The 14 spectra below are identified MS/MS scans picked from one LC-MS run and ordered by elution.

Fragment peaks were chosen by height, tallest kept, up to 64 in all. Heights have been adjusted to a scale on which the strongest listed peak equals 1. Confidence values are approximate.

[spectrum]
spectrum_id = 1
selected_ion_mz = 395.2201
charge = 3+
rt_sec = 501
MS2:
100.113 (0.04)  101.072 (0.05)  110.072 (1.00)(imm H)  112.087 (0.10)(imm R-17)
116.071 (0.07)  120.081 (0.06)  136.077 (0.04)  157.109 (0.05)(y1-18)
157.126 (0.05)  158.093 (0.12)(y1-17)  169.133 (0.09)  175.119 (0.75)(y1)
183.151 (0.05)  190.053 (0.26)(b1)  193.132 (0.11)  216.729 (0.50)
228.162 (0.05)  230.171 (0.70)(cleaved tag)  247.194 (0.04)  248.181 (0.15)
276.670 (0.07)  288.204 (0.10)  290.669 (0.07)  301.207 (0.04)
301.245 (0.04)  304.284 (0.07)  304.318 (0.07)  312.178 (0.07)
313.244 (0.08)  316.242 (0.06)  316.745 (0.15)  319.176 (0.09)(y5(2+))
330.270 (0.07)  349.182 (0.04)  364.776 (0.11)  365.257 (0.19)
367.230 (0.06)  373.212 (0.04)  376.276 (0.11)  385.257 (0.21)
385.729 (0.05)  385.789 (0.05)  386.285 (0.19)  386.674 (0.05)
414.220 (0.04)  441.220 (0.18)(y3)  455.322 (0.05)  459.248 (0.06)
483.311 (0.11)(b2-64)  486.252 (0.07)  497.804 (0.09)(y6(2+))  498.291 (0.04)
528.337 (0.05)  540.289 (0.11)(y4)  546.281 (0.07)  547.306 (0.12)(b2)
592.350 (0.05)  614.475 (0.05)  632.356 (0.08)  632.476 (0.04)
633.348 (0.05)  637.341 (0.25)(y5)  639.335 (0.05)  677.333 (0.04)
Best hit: [Acetyl]-M[Oxidation]K[TMT6plex]PVHER (95%)

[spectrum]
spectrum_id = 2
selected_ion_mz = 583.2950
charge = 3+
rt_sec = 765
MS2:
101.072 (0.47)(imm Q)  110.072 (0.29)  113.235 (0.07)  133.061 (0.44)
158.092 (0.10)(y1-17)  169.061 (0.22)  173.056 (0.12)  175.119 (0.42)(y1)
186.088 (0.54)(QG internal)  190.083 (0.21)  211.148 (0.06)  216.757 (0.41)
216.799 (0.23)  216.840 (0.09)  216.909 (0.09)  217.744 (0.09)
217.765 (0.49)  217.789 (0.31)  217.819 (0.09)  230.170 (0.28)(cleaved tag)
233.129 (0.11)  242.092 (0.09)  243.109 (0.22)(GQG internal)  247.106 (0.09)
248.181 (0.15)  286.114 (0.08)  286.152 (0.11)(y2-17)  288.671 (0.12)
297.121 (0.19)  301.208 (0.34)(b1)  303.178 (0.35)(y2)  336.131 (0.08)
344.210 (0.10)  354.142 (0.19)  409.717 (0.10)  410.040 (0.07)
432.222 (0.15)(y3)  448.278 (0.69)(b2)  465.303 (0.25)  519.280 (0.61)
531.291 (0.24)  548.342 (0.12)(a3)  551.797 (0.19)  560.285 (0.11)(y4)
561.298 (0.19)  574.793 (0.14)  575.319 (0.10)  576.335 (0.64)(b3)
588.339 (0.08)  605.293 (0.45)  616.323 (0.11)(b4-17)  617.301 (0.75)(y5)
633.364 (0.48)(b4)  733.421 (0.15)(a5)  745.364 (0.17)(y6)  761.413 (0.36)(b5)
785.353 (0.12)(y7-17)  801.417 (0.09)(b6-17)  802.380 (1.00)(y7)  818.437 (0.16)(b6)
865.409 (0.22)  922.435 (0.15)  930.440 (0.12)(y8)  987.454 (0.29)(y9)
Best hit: [TMT6plex]-AFQGQGQGQGQEQR (99%)

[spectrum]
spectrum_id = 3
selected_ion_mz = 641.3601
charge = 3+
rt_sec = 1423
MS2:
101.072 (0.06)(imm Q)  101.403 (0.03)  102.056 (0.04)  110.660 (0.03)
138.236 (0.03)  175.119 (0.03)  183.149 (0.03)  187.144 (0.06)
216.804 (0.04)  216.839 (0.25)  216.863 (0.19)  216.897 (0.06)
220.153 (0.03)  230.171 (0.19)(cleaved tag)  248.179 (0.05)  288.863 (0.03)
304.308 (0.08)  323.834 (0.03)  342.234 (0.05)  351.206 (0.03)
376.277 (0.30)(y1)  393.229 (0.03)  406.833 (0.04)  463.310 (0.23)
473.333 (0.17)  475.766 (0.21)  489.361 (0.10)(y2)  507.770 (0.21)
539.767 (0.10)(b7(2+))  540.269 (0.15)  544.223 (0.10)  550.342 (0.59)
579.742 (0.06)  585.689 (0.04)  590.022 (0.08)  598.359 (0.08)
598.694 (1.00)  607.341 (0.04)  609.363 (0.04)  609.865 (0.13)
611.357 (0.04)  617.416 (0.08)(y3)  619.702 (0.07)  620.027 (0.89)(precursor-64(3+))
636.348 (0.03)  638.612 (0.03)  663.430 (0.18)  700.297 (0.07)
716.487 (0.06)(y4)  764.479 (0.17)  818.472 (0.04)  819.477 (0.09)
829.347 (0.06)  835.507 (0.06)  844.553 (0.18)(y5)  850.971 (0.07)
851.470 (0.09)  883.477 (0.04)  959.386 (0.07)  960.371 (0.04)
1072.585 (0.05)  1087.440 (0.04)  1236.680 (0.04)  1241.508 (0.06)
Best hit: [TMT6plex]-M[Oxidation]M[Oxidation]RPVSDQVQIK[TMT6plex] (90%)

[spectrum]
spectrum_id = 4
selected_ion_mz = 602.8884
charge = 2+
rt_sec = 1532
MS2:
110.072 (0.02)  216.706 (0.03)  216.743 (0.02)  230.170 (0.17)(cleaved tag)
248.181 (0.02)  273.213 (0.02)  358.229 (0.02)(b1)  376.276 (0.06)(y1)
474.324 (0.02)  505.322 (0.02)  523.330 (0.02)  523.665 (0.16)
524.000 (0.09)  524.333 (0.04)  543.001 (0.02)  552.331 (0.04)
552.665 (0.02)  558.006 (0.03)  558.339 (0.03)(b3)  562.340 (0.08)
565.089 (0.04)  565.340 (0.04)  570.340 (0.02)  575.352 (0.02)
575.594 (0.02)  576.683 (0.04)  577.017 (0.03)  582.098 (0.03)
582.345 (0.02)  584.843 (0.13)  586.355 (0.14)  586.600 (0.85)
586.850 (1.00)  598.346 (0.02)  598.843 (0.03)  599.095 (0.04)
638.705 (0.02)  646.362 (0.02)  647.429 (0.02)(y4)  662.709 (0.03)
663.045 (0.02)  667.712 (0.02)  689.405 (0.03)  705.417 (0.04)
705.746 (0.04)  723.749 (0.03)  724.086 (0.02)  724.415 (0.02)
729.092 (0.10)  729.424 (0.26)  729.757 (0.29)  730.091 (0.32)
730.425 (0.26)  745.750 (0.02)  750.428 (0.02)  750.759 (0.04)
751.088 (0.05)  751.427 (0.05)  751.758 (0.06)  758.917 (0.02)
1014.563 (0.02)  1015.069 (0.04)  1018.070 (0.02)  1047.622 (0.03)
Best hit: [TMT6plex]-QTVLASK[TMT6plex] (85%); alternatively another sequence or form (15%)

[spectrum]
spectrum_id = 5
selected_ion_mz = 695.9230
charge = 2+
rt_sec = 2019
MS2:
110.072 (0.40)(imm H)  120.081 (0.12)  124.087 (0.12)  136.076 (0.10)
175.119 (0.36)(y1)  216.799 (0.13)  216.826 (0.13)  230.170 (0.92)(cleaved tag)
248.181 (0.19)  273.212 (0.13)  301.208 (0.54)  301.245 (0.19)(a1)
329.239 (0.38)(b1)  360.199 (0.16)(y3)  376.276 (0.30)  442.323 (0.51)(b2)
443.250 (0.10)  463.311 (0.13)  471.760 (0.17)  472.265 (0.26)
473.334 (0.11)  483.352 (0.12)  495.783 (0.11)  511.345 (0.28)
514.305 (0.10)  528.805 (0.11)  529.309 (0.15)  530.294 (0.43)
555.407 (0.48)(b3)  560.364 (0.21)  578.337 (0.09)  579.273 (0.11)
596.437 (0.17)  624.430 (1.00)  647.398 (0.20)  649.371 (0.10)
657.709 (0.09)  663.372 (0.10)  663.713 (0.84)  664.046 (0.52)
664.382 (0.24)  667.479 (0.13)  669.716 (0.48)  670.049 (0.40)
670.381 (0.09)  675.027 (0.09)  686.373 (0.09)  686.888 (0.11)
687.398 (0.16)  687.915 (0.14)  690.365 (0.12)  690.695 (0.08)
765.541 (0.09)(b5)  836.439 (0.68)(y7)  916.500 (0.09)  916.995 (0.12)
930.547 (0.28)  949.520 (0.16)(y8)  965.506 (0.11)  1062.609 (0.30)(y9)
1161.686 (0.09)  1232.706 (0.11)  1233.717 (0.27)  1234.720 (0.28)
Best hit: [TMT6plex]-VLIPIHEANR (99%)

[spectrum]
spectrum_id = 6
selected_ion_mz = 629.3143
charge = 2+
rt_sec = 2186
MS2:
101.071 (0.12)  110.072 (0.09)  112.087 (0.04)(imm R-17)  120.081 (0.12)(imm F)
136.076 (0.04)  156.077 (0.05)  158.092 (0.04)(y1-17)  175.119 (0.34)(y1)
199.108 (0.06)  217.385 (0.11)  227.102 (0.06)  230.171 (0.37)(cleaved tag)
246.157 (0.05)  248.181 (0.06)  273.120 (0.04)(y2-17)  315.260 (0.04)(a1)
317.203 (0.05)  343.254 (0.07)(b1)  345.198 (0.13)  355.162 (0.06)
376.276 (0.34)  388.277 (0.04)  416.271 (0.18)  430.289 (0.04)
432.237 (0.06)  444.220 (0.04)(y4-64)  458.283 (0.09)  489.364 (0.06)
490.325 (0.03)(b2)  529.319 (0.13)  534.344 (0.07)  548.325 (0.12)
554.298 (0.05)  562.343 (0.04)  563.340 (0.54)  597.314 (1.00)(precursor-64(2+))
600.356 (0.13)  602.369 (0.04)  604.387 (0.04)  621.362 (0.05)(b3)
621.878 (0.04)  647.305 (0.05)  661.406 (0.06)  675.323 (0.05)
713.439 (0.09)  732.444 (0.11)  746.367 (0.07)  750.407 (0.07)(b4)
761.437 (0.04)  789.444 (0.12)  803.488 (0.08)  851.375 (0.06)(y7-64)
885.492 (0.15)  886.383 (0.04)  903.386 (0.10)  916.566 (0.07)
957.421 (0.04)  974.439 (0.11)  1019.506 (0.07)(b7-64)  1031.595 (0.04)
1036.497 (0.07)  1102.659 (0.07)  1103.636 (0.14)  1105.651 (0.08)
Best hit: [TMT6plex]-LFMEM[Oxidation]ADR (90%)

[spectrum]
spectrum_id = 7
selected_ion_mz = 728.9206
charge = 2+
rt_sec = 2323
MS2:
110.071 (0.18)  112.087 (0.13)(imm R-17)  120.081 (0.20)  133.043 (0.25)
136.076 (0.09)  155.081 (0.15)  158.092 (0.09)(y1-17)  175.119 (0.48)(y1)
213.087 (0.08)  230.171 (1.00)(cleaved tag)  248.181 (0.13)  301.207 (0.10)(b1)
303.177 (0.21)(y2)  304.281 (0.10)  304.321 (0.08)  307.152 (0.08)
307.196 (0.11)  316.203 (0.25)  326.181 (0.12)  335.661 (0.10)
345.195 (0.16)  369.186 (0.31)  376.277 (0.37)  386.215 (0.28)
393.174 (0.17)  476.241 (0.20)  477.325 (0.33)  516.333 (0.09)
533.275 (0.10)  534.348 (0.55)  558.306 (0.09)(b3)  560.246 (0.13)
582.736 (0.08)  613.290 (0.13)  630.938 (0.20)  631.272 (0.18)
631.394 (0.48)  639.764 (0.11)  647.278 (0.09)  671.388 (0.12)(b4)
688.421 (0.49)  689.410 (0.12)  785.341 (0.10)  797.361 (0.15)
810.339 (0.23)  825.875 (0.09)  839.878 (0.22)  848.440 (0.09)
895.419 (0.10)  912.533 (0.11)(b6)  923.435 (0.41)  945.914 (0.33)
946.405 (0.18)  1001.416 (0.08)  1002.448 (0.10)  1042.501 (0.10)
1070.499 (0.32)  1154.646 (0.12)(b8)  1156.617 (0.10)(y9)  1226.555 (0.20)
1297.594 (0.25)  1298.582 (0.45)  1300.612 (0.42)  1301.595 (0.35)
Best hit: [TMT6plex]-AQEILQLEQR (90%)

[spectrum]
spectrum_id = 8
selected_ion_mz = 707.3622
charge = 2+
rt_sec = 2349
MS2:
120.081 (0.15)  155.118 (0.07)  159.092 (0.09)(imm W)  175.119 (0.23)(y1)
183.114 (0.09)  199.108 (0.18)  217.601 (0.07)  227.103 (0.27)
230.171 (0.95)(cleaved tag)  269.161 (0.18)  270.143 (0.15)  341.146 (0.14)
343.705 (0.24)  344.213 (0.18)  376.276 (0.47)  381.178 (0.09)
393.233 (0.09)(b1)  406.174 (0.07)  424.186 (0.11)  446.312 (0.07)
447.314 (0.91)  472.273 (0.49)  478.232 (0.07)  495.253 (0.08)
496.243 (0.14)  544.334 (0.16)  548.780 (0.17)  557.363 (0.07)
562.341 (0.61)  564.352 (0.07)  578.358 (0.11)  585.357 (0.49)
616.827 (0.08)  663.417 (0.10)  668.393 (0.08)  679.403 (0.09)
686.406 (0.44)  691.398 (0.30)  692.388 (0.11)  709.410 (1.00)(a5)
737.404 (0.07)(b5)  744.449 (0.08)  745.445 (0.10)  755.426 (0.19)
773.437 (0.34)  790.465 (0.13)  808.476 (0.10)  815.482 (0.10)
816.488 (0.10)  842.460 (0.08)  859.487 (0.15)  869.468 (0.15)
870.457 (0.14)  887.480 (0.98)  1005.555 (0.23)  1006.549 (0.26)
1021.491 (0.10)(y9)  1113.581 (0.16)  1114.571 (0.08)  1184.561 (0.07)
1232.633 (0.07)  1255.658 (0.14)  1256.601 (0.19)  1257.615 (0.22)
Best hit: [TMT6plex]-YGLSSMQGWR (90%)

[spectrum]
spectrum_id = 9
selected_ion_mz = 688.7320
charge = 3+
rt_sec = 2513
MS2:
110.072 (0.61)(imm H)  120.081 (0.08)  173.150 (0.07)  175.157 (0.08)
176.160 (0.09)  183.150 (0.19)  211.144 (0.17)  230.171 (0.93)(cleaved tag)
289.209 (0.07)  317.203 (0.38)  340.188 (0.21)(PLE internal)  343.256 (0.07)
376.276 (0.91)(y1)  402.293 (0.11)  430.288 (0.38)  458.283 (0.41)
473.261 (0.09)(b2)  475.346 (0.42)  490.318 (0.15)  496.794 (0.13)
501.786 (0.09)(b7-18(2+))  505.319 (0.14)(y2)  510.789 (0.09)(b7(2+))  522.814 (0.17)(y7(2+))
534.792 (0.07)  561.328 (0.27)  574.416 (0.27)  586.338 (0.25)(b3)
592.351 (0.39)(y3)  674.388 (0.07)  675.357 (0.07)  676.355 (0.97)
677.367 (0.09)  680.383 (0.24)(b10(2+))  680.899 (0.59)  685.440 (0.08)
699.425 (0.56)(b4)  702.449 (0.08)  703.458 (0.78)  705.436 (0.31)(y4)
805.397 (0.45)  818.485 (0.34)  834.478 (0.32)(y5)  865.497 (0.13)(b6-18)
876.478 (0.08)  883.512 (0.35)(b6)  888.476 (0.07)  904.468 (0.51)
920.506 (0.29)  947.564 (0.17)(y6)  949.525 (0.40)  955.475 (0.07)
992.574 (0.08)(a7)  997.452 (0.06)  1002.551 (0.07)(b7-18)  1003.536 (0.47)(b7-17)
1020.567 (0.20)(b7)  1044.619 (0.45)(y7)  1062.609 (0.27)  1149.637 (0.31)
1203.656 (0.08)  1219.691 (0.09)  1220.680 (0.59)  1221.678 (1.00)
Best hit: [TMT6plex]-NELLPSHPLELSEK[TMT6plex] (99%)

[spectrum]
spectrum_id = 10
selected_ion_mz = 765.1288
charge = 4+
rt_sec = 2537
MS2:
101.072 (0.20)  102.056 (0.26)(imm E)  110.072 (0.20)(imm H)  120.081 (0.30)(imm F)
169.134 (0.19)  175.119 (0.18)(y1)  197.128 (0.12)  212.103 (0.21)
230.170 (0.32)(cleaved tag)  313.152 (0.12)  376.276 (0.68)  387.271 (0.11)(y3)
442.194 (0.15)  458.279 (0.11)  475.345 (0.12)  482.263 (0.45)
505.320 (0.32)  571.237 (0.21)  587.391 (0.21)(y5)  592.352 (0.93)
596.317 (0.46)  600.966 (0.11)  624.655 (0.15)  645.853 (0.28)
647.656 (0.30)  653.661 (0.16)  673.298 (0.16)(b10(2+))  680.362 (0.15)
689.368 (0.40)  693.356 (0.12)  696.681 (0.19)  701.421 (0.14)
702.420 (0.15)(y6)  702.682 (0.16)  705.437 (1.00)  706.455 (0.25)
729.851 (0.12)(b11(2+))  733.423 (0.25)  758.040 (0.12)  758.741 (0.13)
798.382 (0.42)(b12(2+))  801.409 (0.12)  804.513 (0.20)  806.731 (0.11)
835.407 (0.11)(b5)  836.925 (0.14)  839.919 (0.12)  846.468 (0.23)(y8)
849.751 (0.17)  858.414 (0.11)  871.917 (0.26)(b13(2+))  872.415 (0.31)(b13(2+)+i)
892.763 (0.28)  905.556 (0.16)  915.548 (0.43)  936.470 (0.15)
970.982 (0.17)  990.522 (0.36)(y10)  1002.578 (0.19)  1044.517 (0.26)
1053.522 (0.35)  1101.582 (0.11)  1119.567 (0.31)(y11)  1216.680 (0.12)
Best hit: [TMT6plex]-SIM[Oxidation]EEC[Carbamidomethyl]GGVHIHFPVEGSGSDTVVIR (90%)

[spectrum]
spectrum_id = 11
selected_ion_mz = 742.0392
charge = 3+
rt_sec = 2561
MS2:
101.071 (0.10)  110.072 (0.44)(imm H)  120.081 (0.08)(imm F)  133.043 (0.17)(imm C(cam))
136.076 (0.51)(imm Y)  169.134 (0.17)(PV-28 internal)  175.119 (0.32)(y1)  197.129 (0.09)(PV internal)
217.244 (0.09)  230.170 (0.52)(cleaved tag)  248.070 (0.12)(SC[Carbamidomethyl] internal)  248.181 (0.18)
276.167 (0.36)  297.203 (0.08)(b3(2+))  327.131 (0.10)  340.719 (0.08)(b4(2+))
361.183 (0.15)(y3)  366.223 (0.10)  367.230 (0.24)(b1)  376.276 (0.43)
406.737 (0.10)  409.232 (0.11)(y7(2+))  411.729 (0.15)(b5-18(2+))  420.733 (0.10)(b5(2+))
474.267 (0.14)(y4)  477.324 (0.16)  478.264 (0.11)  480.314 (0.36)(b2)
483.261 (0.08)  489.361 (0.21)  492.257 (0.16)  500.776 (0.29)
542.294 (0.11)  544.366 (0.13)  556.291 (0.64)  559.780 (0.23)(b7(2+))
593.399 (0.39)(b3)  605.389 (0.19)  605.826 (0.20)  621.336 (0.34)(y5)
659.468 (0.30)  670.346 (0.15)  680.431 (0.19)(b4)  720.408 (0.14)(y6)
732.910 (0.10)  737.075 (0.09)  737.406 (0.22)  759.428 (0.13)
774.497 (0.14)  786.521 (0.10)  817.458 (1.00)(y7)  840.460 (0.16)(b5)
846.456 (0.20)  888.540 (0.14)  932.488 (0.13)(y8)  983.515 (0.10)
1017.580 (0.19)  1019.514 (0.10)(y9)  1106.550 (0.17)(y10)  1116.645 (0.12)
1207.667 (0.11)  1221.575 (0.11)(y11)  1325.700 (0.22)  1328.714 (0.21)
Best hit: [TMT6plex]-HLLSC[Carbamidomethyl]YDSSDPVFLGER (99%)

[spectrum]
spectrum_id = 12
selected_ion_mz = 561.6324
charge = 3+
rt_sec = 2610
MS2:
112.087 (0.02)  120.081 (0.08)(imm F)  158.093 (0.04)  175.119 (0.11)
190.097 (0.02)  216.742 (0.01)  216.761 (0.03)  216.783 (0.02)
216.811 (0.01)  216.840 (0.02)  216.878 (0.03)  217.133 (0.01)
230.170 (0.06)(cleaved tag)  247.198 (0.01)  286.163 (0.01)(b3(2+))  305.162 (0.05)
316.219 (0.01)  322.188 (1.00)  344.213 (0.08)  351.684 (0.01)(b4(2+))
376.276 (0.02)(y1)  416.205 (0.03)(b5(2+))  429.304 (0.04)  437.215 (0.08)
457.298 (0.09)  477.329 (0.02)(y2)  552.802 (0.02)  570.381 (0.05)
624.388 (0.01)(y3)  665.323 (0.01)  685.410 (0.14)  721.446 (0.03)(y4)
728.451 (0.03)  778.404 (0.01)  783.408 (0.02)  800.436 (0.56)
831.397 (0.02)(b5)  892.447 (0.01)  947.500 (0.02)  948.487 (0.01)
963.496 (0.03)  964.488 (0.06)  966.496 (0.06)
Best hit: [TMT6plex]-FHGMEMPFTK[TMT6plex] (90%)

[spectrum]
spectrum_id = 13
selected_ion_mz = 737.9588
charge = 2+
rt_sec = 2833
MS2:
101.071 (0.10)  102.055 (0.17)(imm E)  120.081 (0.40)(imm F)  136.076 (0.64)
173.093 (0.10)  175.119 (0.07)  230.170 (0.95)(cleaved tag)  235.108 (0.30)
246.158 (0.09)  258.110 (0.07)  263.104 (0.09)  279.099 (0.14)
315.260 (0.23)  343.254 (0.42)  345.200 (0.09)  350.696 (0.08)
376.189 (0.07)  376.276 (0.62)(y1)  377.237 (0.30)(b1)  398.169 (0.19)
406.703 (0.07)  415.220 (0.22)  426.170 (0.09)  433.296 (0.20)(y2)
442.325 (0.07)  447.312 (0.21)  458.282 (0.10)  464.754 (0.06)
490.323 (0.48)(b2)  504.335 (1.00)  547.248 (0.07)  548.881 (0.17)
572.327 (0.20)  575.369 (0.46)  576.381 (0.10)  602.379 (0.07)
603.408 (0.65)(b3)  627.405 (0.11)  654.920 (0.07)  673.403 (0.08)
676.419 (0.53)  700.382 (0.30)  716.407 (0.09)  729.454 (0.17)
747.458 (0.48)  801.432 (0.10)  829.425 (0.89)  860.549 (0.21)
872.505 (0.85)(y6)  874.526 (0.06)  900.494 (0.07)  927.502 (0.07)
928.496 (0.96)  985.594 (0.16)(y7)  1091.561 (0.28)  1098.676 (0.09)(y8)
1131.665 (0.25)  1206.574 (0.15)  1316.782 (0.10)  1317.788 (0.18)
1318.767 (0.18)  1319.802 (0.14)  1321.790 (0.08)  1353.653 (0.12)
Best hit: [TMT6plex]-FLLPVNEGK[TMT6plex] (99%)

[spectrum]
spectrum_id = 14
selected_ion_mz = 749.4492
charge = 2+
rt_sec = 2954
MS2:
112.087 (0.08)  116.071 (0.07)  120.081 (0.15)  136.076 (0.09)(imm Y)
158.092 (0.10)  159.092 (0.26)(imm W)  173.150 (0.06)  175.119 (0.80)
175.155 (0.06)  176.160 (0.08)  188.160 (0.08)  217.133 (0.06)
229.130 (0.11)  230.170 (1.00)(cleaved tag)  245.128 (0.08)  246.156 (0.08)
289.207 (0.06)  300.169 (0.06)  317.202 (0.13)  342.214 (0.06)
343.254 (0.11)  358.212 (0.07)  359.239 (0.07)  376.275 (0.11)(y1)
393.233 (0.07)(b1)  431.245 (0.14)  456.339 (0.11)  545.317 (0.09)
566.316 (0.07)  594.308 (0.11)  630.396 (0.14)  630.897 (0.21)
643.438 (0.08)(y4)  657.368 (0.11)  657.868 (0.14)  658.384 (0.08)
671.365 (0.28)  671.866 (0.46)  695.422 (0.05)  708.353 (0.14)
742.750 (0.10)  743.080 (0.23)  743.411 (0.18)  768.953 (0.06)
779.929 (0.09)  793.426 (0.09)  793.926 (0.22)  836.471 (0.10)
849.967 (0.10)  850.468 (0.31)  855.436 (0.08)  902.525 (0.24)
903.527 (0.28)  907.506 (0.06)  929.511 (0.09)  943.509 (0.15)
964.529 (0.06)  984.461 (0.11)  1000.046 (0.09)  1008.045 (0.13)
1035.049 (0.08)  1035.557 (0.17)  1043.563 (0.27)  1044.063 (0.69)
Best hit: [TMT6plex]-YWYLGPLK[TMT6plex] (90%)

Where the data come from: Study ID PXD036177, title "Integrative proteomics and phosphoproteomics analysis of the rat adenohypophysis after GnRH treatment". The sample derives from Rattus norvegicus. Conditions of this sample: material: adenohypophysis; multiplexed conditions: negative control and GnRH (gonadorelin) treated. The peptides come from proteins digested with trypsin. Measured on Q Exactive HF (HCD).